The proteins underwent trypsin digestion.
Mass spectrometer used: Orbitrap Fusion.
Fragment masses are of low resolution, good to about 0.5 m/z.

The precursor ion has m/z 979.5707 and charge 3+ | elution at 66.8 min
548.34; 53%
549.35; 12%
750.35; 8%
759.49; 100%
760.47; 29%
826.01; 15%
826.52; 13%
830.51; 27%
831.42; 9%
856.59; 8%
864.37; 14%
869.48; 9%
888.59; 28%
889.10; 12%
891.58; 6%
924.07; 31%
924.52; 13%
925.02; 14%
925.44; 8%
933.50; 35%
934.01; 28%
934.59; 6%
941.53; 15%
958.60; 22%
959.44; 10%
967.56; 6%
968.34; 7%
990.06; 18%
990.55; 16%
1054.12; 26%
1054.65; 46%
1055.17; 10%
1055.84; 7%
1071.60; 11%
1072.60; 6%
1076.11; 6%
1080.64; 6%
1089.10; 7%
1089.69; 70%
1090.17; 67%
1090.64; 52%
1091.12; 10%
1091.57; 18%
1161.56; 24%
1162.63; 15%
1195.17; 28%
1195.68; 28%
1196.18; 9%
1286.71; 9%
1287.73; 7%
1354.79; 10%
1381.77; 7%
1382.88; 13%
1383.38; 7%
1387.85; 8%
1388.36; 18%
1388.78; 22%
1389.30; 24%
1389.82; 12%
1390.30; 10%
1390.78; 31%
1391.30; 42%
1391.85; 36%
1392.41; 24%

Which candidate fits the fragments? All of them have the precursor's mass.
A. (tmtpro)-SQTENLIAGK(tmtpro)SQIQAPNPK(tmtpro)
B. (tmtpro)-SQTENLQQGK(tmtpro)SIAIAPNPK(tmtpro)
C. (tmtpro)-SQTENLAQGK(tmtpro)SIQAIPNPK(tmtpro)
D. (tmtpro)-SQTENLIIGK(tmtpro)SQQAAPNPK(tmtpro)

Answer: A

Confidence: 0.99
Matched peaks: {"y2": 548.34, "y2+i": 549.35, "b4": 750.35, "y4": 759.49, "y4+i": 760.47, "b10(2+)": 826.01, "y5": 830.51, "y5+i": 831.42, "b5": 864.37, "b11(2+)": 869.48, "y11(2+)": 888.59, "y12(2+)": 924.07, "b12(2+)": 933.50, "y6-NH3": 941.53, "y6": 958.60, "y6+i": 959.44, "b13(2+)": 990.06, "b14(2+)": 1054.12, "y7": 1071.60, "b15-H2O(2+)": 1080.64, "b15(2+)": 1089.69, "b8": 1161.56, "b8+i": 1162.63, "b17(2+)": 1195.17, "y9": 1286.71, "y9+i": 1287.73}